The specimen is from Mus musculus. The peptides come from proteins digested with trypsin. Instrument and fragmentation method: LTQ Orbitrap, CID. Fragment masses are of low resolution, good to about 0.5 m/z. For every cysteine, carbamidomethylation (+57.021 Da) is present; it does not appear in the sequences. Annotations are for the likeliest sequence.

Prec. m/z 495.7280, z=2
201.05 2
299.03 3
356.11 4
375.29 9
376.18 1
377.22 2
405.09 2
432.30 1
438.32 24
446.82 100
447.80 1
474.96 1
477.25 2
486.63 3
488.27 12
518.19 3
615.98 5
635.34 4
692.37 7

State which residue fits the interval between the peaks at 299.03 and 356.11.
The step is 57.08; glycine (G) has residue mass 57.02 and matches it.

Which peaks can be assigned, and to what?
[(375.29, "y3 +SIR"), (488.27, "y4 +L"), (635.34, "y5 +F"), (692.37, "y6 +G"), (299.03, "b2 +S(ph)M"), (356.11, "b3 +G"), (201.05, "b2-98"), (405.09, "b4-98"), (518.19, "b5-98"), (446.82, "p-98^2"), (486.63, "p-18^2"), (376.18, "y3+i")]

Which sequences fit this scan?
S(ph)MGFLSIR (confidence 99%)

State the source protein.
Tyrosine-protein phosphatase non-receptor type 13 (Ptpn13, Q64512), residues 240 to 247.